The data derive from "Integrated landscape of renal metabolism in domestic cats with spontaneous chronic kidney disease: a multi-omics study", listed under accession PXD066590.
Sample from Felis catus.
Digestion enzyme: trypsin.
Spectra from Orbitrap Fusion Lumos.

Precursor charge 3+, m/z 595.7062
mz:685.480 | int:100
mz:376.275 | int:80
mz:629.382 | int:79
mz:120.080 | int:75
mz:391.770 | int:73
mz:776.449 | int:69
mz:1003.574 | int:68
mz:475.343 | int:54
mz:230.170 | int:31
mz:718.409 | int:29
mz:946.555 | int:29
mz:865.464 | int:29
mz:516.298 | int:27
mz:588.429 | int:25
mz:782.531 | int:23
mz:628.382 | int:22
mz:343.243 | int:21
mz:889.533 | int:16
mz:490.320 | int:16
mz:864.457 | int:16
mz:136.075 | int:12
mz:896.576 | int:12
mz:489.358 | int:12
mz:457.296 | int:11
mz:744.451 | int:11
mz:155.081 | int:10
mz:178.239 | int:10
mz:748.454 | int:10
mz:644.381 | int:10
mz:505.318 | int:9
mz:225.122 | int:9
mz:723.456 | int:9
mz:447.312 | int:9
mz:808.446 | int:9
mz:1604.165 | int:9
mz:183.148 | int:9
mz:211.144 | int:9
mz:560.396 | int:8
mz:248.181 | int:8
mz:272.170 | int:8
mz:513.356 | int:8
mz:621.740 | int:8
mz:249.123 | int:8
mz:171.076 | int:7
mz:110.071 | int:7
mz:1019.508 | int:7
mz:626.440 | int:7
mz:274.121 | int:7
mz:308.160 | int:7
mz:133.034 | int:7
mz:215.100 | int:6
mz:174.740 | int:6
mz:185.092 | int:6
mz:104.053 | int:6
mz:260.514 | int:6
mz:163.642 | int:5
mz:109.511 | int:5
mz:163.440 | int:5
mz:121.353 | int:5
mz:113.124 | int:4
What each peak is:
* 120.080 = immonium F
* 155.081 = internal GP
* 183.148 = internal PL-CO
* 211.144 = internal PL
* 230.170 = tag ion
* 343.243 = y4²⁺
* 376.275 = y1
* 391.770 = y5²⁺
* 475.343 = y2
* 516.298 = b3
* 588.429 = y3
* 629.382 = b4
* 685.480 = y4
* 748.454 = a5
* 776.449 = b5
* 782.531 = y5
* 889.533 = b6
* 896.576 = y7
* 946.555 = b7
* 1003.574 = b8
Leading candidate: [TMT6plex]-QGTIFLGGPPLVK[TMT6plex]
P(correct): 0.99
Alternatives: -
Modified residues: a TMT 6/10/11-plex tag on the N-terminus and a TMT 6/10/11-plex tag on K13 | Chemical formula: C79[13C]8H143N17[15N]2O20 | Calculated monoisotopic mass: 1784.0966 Da | Mass error: +0.1 ppm | Bonds covered: 10 of 12 | Taxon: Felis catus | Order taken from the database: Q1-T3